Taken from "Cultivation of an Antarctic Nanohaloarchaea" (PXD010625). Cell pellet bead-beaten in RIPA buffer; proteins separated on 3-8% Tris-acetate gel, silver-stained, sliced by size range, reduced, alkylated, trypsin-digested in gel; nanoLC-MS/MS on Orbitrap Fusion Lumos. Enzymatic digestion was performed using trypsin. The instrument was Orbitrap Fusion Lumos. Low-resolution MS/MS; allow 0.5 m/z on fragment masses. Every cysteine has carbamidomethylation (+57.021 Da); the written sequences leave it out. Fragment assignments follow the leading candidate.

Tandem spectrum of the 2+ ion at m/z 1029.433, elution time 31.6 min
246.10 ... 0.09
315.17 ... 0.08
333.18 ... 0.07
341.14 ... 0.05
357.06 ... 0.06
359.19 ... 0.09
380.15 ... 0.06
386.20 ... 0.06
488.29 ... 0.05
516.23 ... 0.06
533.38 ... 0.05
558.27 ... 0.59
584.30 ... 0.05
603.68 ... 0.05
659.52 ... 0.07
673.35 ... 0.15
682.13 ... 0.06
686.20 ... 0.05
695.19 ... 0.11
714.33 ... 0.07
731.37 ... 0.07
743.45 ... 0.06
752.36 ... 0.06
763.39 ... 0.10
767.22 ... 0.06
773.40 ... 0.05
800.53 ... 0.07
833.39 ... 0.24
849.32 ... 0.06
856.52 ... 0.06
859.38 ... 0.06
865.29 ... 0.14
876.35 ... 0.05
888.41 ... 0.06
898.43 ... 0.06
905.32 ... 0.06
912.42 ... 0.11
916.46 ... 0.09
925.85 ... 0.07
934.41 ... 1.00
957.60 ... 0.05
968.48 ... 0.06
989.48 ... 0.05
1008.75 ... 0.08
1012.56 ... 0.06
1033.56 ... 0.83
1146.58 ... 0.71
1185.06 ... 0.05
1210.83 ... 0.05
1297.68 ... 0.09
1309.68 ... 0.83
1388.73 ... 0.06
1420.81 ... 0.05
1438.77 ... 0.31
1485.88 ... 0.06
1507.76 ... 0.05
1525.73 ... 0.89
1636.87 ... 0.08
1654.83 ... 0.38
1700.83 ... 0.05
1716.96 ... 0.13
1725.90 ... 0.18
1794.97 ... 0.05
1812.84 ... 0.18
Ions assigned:
y4	558.27
y5	673.35
y6	833.39
y7	934.41
y8	1033.56
y9	1146.58
y10	1309.68
y11	1438.77
y12	1525.73
y12++	763.39
y13	1654.83
y14	1725.90
y15	1812.84
b2	246.10
b3	333.18
b5	533.38
b8	912.42
y7-H2O	916.46
y11-H2O	1420.81
y12-H2O	1507.76
y13-H2O	1636.87
y15-H2O	1794.97
b3-H2O	315.17
b4-H2O	386.20
b5-NH3	516.23
b7-H2O	731.37
Best hit: MNSAESEYLVTCDGYYR [firm]
Formula: C87H128N22O32S2 | Theoretical neutral mass: 2056.8506 Da | Matched intensity: 75% | Stretches of unproven order: M1-N2, G14-R17